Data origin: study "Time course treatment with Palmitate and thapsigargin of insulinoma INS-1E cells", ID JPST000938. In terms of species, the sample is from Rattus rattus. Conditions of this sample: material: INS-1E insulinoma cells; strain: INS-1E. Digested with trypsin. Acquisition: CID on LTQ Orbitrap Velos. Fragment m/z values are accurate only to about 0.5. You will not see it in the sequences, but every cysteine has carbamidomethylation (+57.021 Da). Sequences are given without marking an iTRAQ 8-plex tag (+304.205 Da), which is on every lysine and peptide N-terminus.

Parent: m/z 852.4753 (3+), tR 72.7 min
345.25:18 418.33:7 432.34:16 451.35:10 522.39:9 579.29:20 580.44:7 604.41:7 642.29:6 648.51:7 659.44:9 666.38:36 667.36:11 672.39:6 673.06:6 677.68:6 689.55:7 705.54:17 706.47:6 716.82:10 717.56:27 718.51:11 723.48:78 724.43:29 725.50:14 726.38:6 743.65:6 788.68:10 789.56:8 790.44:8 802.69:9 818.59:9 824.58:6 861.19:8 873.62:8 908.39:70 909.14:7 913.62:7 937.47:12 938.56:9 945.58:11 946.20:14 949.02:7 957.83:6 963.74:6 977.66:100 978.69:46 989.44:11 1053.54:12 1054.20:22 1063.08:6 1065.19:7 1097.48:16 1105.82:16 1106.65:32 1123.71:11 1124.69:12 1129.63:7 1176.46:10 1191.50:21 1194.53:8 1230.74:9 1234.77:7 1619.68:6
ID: LGELLFPSSLAGETLGSFSGLR
Match confidence: 90%
Close rivals: none
PTMs: only the fixed ones; Molecular formula: C109[13C]7H187N28[15N]O35; Mass error: +3.6 ppm; Matched intensity: 63%; Cleavages seen: 13 of 21; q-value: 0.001; Source protein: Nucleoporin 214 (Nup214, D4ACK1); Neutral mass: 2554.404 Da; Residues the ladder does not order: G2-E3, L5-F6, P7-L10, G12-E13, T14-L15, G20-L21
Ion assignments:
345.25 18 y3
418.33 7 b1
432.34 16 y4
451.35 10 ?
522.39 9 ?
579.29 20 y5
580.44 7 y5 isotope
604.41 7 b3
642.29 6 ?
648.51 7 y6-H2O
659.44 9 ?
666.38 36 y6
667.36 11 y6 isotope
672.39 6 ?
673.06 6 ?
677.68 6 ?
689.55 7 ?
705.54 17 ?
706.47 6 ?
716.82 10 b11++
717.56 27 b4
718.51 11 b4 isotope
723.48 78 y7
724.43 29 y7 isotope
725.50 14 ?
726.38 6 ?
743.65 6 ?
788.68 10 ?
789.56 8 ?
790.44 8 ?
802.69 9 ?
818.59 9 y8-H2O
824.58 6 ?
861.19 8 ?
873.62 8 ?
908.39 70 b15-H2O++
909.14 7 ?
913.62 7 ?
937.47 12 y9
938.56 9 y9 isotope
945.58 11 b16++
946.20 14 ?
949.02 7 ?
957.83 6 ?
963.74 6 ?
977.66 100 b6
978.69 46 b6 isotope
989.44 11 b17++
1053.54 12 b18-H2O++
1054.20 22 ?
1063.08 6 ?
1065.19 7 ?
1097.48 16 ?
1105.82 16 ?
1106.65 32 ?
1123.71 11 y11
1124.69 12 ?
1129.63 7 ?
1176.46 10 ?
1191.50 21 b21++
1194.53 8 y12
1230.74 9 b9-H2O
1234.77 7 ?
1619.68 6 ?